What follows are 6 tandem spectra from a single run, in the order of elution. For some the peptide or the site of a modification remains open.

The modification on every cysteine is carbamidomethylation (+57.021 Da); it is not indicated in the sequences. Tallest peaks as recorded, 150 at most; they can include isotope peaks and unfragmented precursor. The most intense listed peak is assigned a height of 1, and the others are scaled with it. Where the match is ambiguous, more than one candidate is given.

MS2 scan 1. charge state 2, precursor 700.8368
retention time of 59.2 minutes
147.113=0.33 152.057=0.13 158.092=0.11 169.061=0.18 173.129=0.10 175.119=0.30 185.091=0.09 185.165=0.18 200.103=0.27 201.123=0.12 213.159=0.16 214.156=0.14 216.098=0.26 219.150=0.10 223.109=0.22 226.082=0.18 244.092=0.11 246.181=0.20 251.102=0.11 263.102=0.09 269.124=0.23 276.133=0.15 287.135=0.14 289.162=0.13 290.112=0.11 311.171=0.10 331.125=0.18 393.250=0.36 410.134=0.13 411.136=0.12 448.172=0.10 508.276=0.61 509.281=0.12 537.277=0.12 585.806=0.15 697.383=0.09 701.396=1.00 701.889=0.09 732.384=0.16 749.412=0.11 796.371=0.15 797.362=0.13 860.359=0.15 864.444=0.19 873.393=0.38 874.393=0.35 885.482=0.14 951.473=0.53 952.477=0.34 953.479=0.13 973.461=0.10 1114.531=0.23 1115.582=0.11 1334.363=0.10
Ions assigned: 147.113 y1 +K | 246.181 y2 +V | 393.250 y3 +F | 508.276 y4 +N(deam) | 749.412 y6 +QI | 864.444 y7 +D | 951.473 y8 +S | 1114.531 y9 +Y | 200.103 b3 +AAG | 287.135 b4 +S | 732.384 y6-17 | 269.124 b4-18 | 216.098 internal AGS | 331.125 internal SDQ | 509.281 y4 M+1 | 952.477 y8 M+1 | 953.479 y8 M+2
Leading candidate: AAGSYSDQIN(deam)FVK [0.99]
Share of listed intensity explained: 41%
Protein: dTDP-glucose 4,6-dehydratase (rfbB, Q1LJR8)
Protein's organism: Cupriavidus metallidurans
Order taken from the database: A1-G3, Q8-I9

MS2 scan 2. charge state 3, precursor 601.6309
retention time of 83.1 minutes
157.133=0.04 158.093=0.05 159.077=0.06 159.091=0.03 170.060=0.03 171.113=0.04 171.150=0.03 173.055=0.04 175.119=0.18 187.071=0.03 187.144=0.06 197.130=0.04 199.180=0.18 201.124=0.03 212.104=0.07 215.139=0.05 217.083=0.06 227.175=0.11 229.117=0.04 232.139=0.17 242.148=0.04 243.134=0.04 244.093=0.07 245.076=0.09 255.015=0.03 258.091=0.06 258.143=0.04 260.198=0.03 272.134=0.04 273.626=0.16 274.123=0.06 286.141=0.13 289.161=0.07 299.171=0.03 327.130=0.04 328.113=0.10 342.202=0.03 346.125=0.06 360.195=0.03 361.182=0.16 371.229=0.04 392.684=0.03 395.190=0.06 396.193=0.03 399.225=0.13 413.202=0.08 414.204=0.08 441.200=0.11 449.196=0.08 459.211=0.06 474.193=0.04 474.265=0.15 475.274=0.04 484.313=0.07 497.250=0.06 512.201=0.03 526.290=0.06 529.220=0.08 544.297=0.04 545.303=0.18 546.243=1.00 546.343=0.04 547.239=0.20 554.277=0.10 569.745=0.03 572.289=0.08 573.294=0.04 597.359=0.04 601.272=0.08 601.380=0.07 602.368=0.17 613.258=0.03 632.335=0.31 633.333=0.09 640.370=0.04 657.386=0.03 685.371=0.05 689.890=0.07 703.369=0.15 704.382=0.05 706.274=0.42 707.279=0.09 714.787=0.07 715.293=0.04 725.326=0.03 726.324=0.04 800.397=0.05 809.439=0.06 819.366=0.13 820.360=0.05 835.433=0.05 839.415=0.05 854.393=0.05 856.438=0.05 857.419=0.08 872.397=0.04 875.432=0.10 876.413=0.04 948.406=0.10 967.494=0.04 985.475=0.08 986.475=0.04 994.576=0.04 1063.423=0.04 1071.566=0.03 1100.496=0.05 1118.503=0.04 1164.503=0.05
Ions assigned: 175.119 y1 +R | 232.139 y2 +G | 361.182 y3 +E | 474.265 y4 +I | 545.303 y5 +A | 632.335 y6 +S | 703.369 y7 +A | 1118.503 y12 | 245.076 b2 +EN(deam) | 346.125 b3 +T | 459.211 b4 +I | 572.289 b5 +I | 685.371 b6 +I | 800.397 b7 +D | 857.419 b8 +G | 985.475 b10 +AG | 1100.496 b11 +D | 158.093 y1-17 | 328.113 b3-18 | 441.200 b4-18 | 554.277 b5-18 | 839.415 b8-18 | 217.083 a2 | 544.297 a5 | 244.093 internal DGA | 286.141 internal IDG | 342.202 internal IID | 399.225 internal IIDG | 573.294 b5 M+1 | 633.333 y6 M+1 | 986.475 b10 M+1
Leading candidate: EN(deam)TIIIDGAGDASAIEGR [0.95]
Share of listed intensity explained: 34%
Protein: Chaperonin GroEL (groEL, Q1LQS4)
Protein's organism: Cupriavidus metallidurans
Order taken from the database: E1-N2, A9-G10

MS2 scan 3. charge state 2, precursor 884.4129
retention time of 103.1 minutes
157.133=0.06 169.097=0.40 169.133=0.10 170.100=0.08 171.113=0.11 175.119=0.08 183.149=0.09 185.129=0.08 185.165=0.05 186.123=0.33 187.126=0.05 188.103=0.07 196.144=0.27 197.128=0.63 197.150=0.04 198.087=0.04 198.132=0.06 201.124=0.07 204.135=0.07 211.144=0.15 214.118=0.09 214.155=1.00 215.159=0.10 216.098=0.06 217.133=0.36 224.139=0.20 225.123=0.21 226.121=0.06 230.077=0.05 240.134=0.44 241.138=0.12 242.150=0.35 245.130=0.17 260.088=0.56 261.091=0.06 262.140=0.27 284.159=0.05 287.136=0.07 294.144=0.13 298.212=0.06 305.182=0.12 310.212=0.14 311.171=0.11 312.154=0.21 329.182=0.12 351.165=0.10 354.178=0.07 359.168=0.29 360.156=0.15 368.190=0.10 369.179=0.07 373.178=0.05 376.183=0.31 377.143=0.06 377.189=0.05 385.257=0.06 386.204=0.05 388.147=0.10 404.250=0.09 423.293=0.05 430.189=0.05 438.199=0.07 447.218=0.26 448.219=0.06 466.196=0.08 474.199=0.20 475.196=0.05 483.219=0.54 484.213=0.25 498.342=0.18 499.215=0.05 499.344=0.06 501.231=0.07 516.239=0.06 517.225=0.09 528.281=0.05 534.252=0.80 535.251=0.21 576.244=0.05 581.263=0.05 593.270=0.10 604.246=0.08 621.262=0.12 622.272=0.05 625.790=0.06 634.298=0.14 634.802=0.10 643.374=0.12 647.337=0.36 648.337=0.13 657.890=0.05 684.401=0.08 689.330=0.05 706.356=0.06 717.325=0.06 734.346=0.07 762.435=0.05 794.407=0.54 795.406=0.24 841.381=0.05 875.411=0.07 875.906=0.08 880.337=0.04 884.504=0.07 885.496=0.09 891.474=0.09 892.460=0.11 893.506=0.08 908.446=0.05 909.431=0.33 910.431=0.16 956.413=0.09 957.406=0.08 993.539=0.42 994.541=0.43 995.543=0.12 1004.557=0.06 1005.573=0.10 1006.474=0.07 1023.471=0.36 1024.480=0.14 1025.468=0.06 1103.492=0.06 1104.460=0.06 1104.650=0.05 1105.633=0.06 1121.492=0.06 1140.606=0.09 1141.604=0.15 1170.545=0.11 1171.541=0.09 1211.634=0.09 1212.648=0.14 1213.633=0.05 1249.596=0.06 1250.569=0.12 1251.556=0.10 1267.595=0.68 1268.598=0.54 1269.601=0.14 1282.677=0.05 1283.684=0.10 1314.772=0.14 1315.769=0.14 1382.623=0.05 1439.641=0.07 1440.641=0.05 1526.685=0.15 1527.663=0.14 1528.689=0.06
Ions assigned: 262.140 y2 +DK | 376.183 y3 +N | 447.218 y4 +A | 534.252 y5 +S | 647.337 y6 +I | 794.407 y7 +F | 909.431 y8 +N(deam) | 1023.471 y9 +N | 1170.545 y10 +F | 1267.595 y11 +P | 634.298 y11(2+) | 1382.623 y12 +D | 1439.641 y13 +G | 1526.685 y14 +S | 242.150 b2 +QL | 329.182 b3 +S | 386.204 b4 +G | 501.231 b5 +D | 1121.492 b10 | 430.189 y4-17 | 516.239 y5-18 | 517.225 y5-17 | 1249.596 y11-18 | 1250.569 y11-17 | 625.790 y11-17(2+) | 224.139 b2-18 | 225.123 b2-17 | 311.171 b3-18 | 312.154 b3-17 | 368.190 b4-18 | 369.179 b4-17 | 483.219 b5-18 | 581.263 b6-17 | 841.381 b8-18 | 956.413 b9-18 | 1103.492 b10-18 | 1104.460 b10-17 | 214.155 a2 | 875.411 p-18(2+) | 875.906 p-17(2+) | 201.124 internal LS | 217.133 internal PF-28 | 230.077 internal NN(deam) | 245.130 internal PF | 260.088 internal SGD | 359.168 internal PFN | 360.156 internal DPF | 377.143 internal FNN(deam) | 388.147 internal SAND | 474.199 internal DPFN | 734.346 internal PFNN(deam)FI | 215.159 a2 M+1 | 261.091 internal SGD M+1 | 377.189 y3 M+1 | 448.219 y4 M+1 | 535.251 y5 M+1 | 634.802 y11(2+) M+1 | 648.337 y6 M+1 | 795.406 y7 M+1 | 910.431 y8 M+1 | 1024.480 y9 M+1 | 1171.541 y10 M+1 | 1268.598 y11 M+1 | 1269.601 y11 M+2 | 1440.641 y13 M+1
Leading candidate: QLSGDPFNN(deam)FISANDK [0.98]
Share of listed intensity explained: 57%
Protein: 30S ribosomal protein S1 (rpsA, Q1LQG8)
Protein's organism: Cupriavidus metallidurans
Order taken from the database: Q1-L2, D15-K16

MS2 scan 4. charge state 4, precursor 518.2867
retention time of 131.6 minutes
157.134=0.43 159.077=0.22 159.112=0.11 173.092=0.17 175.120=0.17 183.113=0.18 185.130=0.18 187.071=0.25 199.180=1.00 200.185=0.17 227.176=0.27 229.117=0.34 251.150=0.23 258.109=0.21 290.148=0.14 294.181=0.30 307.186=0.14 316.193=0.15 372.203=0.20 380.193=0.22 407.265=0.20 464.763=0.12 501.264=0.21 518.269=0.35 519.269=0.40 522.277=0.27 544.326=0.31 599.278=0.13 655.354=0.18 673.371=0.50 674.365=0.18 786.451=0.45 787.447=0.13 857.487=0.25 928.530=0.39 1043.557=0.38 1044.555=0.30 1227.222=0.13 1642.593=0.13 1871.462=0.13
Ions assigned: 294.181 y2 +FK | 407.265 y3 +L | 544.326 y4 +H | 673.371 y5 +E | 786.451 y6 +L | 857.487 y7 +A | 928.530 y8 +A | 464.763 y8(2+) | 1043.557 y9 +D | 522.277 y9(2+) | 227.176 b2 +LL | 655.354 y5-18 | 199.180 a2 | 157.134 internal AL-28 | 159.077 internal DA-28 | 173.092 internal TA | 185.130 internal AL | 187.071 internal DA | 229.117 internal LD | 251.150 internal HL | 258.109 internal DAA | 380.193 internal LEH | 200.185 a2 M+1 | 1044.555 y9 M+1
Leading candidate: LLKN(deam)GSQTALDAALEHLFK [0.80]; or LLKNGSQ(deam)TALDAALEHLFK [0.10]
Protein: DUF2863 family protein (Rmet_2494, Q1LKF5)
Protein's organism: Cupriavidus metallidurans

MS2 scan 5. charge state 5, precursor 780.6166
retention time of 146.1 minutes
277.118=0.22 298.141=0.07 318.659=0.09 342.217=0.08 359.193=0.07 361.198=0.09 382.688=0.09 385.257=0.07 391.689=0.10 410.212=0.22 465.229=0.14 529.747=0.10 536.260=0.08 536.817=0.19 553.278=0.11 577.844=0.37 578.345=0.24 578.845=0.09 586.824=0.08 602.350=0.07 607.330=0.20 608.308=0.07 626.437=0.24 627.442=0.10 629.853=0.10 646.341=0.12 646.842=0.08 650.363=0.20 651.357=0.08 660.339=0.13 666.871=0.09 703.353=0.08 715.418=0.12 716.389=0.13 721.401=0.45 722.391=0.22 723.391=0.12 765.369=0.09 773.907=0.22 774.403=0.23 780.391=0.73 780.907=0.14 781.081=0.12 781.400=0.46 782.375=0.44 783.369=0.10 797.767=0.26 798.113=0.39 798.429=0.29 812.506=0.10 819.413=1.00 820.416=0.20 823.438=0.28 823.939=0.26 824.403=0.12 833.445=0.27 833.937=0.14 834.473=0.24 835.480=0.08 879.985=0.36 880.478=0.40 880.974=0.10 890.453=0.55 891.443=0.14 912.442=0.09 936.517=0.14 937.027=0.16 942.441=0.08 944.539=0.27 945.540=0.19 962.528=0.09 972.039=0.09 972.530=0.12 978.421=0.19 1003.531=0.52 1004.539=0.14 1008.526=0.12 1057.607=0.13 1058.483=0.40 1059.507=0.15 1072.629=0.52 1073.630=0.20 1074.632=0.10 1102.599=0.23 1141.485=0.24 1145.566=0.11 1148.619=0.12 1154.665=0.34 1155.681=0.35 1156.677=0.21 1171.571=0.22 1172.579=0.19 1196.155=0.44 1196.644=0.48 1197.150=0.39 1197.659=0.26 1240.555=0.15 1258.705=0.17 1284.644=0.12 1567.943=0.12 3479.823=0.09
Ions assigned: 602.350 y5 | 944.539 y8 +TQI | 1057.607 y9 +I | 1154.665 y10 +P | 577.844 y10(2+) | 1102.599 y20(2+) | 650.363 b7 | 721.401 b8 +A | 361.198 b8(2+) | 834.473 b9 +I | 962.528 b10 +Q | 553.278 b11-17(2+) | 578.345 y10(2+) M+1 | 578.845 y10(2+) M+2 | 835.480 b9 M+1 | 945.540 y8 M+1
Leading candidate: HLALASGAIQCAATTVETHVAWNANGVPITQIVQLDK picked at isotope +1 [0.85]
Share of listed intensity explained: 15%
Protein: Taurine ABC-type transporter, periplasmic component (tauA, Q1LJE4)
Protein's organism: Cupriavidus metallidurans
Order taken from the database: H1-G7, C11-E17, T18-V27, T30-I32, V33-K37

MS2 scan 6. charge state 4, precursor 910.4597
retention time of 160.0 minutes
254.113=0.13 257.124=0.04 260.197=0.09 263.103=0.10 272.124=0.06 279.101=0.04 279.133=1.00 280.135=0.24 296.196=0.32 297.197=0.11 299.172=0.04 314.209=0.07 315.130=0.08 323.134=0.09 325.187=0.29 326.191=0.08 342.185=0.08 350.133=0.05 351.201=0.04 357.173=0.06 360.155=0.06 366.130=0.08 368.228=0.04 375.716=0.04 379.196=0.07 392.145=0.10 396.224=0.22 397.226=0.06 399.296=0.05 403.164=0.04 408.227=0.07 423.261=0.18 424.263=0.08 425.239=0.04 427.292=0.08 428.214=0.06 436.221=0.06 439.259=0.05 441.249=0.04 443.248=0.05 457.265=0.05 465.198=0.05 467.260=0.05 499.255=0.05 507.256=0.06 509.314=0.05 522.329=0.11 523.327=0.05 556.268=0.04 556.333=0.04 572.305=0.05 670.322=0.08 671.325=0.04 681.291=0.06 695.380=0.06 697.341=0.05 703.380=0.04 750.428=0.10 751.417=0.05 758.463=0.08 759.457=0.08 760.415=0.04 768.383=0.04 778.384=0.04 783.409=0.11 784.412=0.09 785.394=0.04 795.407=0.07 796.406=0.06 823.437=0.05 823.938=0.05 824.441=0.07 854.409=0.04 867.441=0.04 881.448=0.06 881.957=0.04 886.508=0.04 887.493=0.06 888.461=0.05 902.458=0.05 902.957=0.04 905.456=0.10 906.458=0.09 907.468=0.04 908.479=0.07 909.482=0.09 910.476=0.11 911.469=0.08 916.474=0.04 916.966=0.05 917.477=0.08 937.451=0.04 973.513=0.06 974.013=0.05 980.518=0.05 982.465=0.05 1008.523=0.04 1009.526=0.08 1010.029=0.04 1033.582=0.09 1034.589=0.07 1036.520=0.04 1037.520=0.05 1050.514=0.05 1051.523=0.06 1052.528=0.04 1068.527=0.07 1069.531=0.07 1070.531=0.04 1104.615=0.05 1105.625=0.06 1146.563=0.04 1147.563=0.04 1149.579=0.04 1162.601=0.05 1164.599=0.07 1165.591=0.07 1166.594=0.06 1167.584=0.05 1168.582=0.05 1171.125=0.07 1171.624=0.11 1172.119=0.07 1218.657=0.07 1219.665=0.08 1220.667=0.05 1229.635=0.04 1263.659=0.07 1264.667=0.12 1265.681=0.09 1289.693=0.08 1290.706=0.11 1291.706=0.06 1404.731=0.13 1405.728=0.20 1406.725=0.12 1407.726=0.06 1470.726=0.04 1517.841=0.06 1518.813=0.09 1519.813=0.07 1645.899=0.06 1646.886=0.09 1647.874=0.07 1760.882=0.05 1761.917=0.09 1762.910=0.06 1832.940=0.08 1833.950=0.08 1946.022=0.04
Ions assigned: 750.428 y6 | 375.716 y6(2+) | 1470.726 y12 | 785.394 y13(2+) +V | 902.458 y15(2+) +PH | 1009.526 y17(2+) +TL | 1229.635 y21(2+) | 263.103 b2 +FD | 392.145 b3 +E | 670.322 y11-18(2+) | 1164.599 y20-17(2+) | 1264.667 y22-17(2+) | 902.957 y15(2+) M+1 | 1010.029 y17(2+) M+1
Leading candidate: FDELPFDTQSIDLVTLPHVLEFSEDPHEVLR picked at isotope +1 [0.60]

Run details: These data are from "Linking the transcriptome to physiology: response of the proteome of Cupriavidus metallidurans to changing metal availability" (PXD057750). Sample from Cupriavidus metallidurans CH34. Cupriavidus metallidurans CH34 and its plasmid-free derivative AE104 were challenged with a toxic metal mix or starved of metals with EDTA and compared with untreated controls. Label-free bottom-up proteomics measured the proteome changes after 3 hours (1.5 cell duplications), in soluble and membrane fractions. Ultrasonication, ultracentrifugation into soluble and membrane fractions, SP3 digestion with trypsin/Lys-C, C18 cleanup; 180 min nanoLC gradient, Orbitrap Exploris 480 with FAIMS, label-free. Experimental condition: medium: Tris-buffered mineral salt medium with sodium gluconate. Proteins were digested with trypsin. Peptides were fragmented with HCD and the spectra were recorded on Orbitrap Exploris 480.